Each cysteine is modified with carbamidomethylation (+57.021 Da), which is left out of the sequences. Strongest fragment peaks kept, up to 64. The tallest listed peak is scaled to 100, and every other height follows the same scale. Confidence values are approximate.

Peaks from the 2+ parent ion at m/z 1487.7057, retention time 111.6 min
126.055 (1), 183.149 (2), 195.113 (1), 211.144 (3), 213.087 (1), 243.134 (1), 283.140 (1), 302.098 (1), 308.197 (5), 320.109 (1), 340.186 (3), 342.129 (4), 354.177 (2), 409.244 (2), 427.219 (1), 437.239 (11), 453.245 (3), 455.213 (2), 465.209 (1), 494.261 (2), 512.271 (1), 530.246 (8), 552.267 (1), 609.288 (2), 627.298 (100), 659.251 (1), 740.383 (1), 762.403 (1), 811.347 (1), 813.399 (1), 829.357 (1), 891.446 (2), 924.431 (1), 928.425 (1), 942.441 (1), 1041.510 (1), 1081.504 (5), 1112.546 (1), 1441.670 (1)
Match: LGLGIDEDEVAAEEPNAAVPDEIPPLEGD
Chance of being right: 90%
PTMs: none; Elemental formula: C128H200N30O51; Theoretical neutral mass: 2973.3979 Da; Bonds covered: 10 of 28; Protein: Heat shock protein HSP 90-beta (HSP90AB1, P08238); Protein positions: 686-714; Species: Homo sapiens; Residues the ladder does not order: L1-D8, A12-E14, P15-V19, P20-E22, P25-L26, E27-D29
Fragment ions:
126.055 1 unknown
183.149 2 internal IP-CO
195.113 1 internal PP
211.144 3 internal IP
213.087 1 internal PD
243.134 1 internal EI
283.140 1 internal PNA
302.098 1 y3-H2O
308.197 5 internal IPP
320.109 1 y3
340.186 3 internal EIP
342.129 4 internal PDE
354.177 2 internal PNAA
409.244 2 unknown
427.219 1 unknown
437.239 11 internal EIPP
453.245 3 internal PNAAV
455.213 2 internal PDEI
465.209 1 unknown
494.261 2 internal PPLEG
512.271 1 unknown
530.246 8 y5
552.267 1 internal PDEIP
609.288 2 y6-H2O
627.298 100 y6
659.251 1 unknown
740.383 1 y7
762.403 1 unknown
811.347 1 unknown
813.399 1 b8
829.357 1 unknown
891.446 2 unknown
924.431 1 b9-H2O
928.425 1 unknown
942.441 1 b9
1041.510 1 b10
1081.504 5 y10
1112.546 1 b11
1441.670 1 b14

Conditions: Sample origin: Homo sapiens. Conditions of this sample: material: T lymphocyte nuclei; extract: TiO2 phosphopeptide enrichment; silac mix: resting vs IL-2 stimulated 5 min. These are HCD spectra.